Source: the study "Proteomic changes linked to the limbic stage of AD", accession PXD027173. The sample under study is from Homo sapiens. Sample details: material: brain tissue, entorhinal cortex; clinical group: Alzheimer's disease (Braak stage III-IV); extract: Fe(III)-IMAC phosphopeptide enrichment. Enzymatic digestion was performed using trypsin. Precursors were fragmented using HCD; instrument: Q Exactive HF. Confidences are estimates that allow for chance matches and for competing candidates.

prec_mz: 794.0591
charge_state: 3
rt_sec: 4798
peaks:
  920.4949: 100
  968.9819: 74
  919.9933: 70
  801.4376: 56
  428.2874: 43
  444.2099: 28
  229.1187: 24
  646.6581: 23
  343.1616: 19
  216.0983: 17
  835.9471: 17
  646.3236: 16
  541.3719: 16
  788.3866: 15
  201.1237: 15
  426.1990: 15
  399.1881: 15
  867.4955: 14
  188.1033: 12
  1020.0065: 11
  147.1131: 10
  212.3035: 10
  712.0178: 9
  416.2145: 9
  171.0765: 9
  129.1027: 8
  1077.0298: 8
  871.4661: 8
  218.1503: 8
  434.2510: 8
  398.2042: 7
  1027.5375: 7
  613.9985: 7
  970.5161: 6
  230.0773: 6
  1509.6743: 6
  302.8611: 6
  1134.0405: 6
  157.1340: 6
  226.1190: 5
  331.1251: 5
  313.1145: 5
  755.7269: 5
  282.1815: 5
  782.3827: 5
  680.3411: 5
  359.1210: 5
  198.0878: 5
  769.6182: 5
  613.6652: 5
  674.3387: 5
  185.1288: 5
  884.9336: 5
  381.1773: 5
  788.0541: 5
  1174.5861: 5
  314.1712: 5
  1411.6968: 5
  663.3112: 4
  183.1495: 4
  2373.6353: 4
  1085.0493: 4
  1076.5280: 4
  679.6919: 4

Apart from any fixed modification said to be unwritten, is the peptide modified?
Yes, specifically phosphorylation on S7.

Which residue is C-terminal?
K (lysine).

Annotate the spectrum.
y1 +K 147.1131, y2 +A 218.1503, y4 +PI 428.2874, y5 +I 541.3719, y8 +PND 867.4955, y8^2+ 434.2510, y15^2+ 801.4376, y16^2+ +S[+79.9663] 884.9336, y18^2+ +PA 968.9819, y20^2+ +NT 1076.5280, y21^2+ +D 1134.0405, b2 +LD 229.1187, b3 +N 343.1616, b4 +T 444.2099, y1-H2O 129.1027, y16-H3PO4^2+ 835.9471, y17-H3PO4^2+ 871.4661, y18-H3PO4^2+ 919.9933, y19-H3PO4^2+ 970.5161, y20-H3PO4^2+ 1027.5375, y21-H3PO4^2+ 1085.0493, b4-H2O 426.1990, a2 201.1237, a4 416.2145, parent-H2O^3+ 788.0541, parent-NH3^3+ 788.3866, internal IA-CO 157.1340, internal IA 185.1288, internal NT-CO 188.1033, internal NT-H2O 198.0878, internal NT 216.0983, internal DN 230.0773, internal PIA 282.1815, internal DNT-H2O 313.1145, internal DNT 331.1251, y18-H3PO4^2+ isotope 920.4949, y20^2+ isotope 1077.0298

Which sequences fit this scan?
LDNTPAS[+79.9663]PPRSPAEPNDIPIAK
Posterior probability: 98%